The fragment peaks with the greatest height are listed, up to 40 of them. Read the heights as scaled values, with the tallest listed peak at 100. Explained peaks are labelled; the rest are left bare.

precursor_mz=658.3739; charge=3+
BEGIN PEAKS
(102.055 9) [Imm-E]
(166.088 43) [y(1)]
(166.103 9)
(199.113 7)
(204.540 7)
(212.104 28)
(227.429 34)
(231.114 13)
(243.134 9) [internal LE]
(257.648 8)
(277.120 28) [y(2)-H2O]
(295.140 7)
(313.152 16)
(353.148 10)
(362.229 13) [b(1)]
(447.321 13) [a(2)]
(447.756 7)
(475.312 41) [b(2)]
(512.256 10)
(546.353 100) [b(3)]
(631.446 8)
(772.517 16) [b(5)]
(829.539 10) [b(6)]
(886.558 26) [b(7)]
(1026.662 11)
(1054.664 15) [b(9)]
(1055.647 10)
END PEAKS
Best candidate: [iTRAQ8plex]-GLALLGGPAPNTGAALEF
Assignment confidence: good, 90%
Mods: an iTRAQ 8-plex tag on the N-terminus
Elemental formula: C83[13C]7H145N22[15N]O26
Precursor mass error: +3.2 ppm
Share of listed intensity explained: 63%
Bonds covered: 8 of 17
Observed mass: 1972.100 Da
Termini: one end was not made by the enzyme
Order not shown by the fragments: P8-A9, P10-E17

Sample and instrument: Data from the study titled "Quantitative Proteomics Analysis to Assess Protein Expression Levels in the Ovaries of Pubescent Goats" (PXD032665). The sample was obtained from Capra hircus. Sample details: strain: Anhui white goat; material: ovary; itraq mix: prepubertal and pubertal ovaries. The proteins were cleaved with trypsin. Recorded on Q Exactive HF.